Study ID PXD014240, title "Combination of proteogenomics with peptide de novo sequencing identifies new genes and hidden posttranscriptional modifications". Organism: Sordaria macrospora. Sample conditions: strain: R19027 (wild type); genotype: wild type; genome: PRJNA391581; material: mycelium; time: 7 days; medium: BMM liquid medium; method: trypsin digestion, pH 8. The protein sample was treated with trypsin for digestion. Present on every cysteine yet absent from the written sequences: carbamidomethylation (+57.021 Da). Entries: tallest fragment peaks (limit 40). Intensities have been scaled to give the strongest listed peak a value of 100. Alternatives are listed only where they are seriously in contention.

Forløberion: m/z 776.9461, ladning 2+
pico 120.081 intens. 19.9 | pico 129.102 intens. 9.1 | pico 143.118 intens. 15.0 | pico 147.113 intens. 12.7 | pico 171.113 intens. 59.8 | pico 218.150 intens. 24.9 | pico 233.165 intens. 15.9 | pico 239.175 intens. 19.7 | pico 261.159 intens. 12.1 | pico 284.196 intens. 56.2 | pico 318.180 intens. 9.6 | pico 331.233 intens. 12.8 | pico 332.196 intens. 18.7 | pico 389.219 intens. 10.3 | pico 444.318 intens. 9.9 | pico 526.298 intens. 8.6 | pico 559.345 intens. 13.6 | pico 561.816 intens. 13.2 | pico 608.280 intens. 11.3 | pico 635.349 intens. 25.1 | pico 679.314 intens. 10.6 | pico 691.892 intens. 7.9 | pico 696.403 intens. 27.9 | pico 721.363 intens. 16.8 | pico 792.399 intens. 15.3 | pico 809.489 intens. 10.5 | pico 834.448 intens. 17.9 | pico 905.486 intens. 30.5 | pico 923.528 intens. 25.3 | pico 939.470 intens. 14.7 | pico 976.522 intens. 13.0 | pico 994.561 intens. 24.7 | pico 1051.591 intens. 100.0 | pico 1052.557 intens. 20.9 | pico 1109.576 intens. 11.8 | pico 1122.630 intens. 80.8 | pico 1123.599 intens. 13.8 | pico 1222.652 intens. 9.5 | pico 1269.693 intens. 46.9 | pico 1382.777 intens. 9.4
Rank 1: VALFAGANIHDIIAK
Assignment confidence: 99%
Modifications: none; Molecular formula: C72H117N19O19; Calculated monoisotopic mass: 1551.8773 Da; Mass error: +0.2 ppm; Bond coverage: 12 of 14; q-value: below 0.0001; Protein: Protein phosphatase 2C homolog 2 (SMACR_06516, A0A8S8ZGC1); Protein's organism: Sordaria macrospora; Measured neutral mass: 1551.878 Da; Residues whose order the peaks leave open: V1-A2, G6-A7
Interpreted peaks:
| m/z | ion |
|---|---|
| 120.081 | imm. F |
| 129.102 | y1-18 |
| 143.118 | a2 |
| 147.113 | y1 |
| 171.113 | b2 |
| 218.150 | y2 |
| 233.165 | int LF-28 |
| 261.159 | int LF |
| 284.196 | b3 |
| 331.233 | y3 |
| 332.196 | int ALF |
| 389.219 | int LFAG |
| 444.318 | y4 |
| 526.298 | y10^2 |
| 559.345 | y5 |
| 561.816 | y11^2 |
| 635.349 | y12^2 |
| 691.892 | y13^2 |
| 696.403 | y6 |
| 809.489 | y7 |
| 923.528 | y8 |
| 1051.591 | y10 |
| 1109.576 | b11 |
| 1122.630 | y11 |
| 1222.652 | b12 |
| 1269.693 | y12 |
| 1382.777 | y13 |